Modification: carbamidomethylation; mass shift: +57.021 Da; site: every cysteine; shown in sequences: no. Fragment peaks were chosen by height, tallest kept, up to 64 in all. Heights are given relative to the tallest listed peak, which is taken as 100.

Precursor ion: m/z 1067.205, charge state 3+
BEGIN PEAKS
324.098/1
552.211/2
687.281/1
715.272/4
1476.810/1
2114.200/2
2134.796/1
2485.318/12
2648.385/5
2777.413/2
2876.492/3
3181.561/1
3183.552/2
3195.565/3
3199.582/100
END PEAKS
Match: YCVEYPNCPAELVKPIHELAVQAVANSK
Chance of being right: 0.60
Measured neutral mass: 3198.593 Da
Marked peaks: b2 at 324.10 | b4 at 552.21 | a5 at 687.28 | b5 at 715.27 | y14 at 1476.81 | y20 at 2114.20 | y23 at 2485.32 | y24 at 2648.39 | y25 at 2777.41 | y26 at 2876.49 | p at 3199.58

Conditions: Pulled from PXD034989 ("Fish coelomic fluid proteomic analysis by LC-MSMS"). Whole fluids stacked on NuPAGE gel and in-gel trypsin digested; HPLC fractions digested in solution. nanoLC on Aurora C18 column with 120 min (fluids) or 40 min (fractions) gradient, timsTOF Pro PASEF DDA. Proteins were cut into peptides with trypsin. Tandem mass spectra were obtained on timsTOF Pro.